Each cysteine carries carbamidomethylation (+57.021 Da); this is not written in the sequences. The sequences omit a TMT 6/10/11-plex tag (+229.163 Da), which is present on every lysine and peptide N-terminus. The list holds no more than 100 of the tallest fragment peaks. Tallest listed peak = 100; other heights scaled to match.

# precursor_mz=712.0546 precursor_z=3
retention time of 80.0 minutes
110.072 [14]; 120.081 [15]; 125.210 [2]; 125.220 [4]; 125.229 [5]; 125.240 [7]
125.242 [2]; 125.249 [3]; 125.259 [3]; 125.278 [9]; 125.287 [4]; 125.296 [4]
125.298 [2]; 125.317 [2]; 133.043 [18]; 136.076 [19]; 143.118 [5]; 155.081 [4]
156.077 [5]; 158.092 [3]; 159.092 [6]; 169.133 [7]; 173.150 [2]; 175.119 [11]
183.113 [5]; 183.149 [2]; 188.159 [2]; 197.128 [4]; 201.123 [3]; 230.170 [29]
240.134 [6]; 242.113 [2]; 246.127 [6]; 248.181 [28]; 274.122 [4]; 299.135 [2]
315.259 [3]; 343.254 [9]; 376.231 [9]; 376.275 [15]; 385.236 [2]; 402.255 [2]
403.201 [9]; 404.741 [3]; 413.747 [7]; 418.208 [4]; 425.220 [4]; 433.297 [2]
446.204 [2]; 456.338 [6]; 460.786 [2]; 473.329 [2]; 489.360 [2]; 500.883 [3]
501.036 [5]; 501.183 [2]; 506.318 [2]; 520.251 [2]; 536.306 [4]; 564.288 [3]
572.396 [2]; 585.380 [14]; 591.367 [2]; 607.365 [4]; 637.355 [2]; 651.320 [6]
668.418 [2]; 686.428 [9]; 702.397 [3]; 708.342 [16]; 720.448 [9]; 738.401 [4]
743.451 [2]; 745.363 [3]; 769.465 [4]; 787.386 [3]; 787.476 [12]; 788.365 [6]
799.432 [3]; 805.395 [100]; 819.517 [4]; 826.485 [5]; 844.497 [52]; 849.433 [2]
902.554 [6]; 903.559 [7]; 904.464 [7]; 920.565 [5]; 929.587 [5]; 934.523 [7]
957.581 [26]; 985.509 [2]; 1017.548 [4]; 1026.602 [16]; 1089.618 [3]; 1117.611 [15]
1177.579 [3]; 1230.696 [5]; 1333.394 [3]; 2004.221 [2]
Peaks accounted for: 175.119 y1 | 564.288 y5 | 651.320 y6 | 708.342 y7 | 805.395 y8 | 403.201 y8++ | 904.464 y9 | 1017.548 y10 | 1177.579 y11 | 343.254 b1 | 456.338 b2 | 585.380 b3 | 686.428 b4 | 787.476 b5 | 844.497 b6 | 957.581 b7 | 1117.611 b8 | 1230.696 b9 | 158.092 y1-NH3 | 787.386 y8-H2O | 788.365 y8-NH3 | 668.418 b4-H2O | 769.465 b5-H2O | 826.485 b6-H2O | 315.259 a1 | 929.587 a7 | 1089.618 a8 | 155.081 int(PG) | 169.133 int(VP-CO) | 197.128 int(VP) | 242.113 int(PGS) | 246.127 int(IC-CO) | 274.122 int(IC) | 299.135 int(PGSG) | 446.204 int(PGSGF) | 120.081 imm F | 133.043 imm C(cam) | 230.170 tag ion
Putative peptide: LLETTGICLVPGSGFGQR - confident, 99%
Calculated mass: 2133.1455 Da | Error: -1.7 ppm | Intensity explained: 59% | Cleavages seen: 14 of 17 | Source protein: alanine transaminase (si:ch211-217a12.1, A0A8C5FEY0) | Species: Gadus morhua | Residues whose order the peaks leave open: G14-Q17

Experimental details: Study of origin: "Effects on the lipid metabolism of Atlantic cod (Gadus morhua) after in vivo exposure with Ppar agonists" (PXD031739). Taxon: Gadus morhua. Proteins were cut into peptides with trypsin. The fragmentation method was HCD, and the measurements were made on Q Exactive.